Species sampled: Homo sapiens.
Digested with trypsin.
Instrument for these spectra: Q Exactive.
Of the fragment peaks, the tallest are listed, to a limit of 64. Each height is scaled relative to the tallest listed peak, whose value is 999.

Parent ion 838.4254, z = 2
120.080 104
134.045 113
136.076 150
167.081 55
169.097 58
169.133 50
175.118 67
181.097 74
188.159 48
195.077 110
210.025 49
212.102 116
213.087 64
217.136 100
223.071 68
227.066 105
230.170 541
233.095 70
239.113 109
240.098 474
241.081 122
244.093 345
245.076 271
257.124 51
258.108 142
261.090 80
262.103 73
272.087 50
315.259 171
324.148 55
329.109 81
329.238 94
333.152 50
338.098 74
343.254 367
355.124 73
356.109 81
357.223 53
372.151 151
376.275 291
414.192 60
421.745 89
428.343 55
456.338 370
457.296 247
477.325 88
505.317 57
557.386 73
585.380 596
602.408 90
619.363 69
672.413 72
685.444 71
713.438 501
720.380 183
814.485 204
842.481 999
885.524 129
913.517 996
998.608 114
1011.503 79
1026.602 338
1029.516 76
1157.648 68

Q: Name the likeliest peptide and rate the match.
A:
1. [+229.1629]-LLEQEALMEQQD (confidence 0.99)

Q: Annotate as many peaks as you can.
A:
134.045,y1
230.170,intact tag
233.095,int(ME-CO)
240.098,int(EQ-H2O)
244.093,y2-H2O
245.076,y2-NH3
257.124,int(QQ)
258.108,int(EQ)
261.090,int(ME)
262.103,y2
315.259,a1
343.254,b1
372.151,y3-H2O
428.343,a2
456.338,b2
557.386,a3
585.380,b3
685.444,a4
713.438,b4
814.485,a5
842.481,b5
885.524,a6
913.517,b6
998.608,a7
1026.602,b7
1157.648,b8

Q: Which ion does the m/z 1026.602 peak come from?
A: The peak at m/z 1026.602 is b7: the first 7 residues (LLEQEAL), charge 1+.

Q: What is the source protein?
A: Formin-like protein 2 (FMNL2, Q96PY5), residues 1002 to 1013.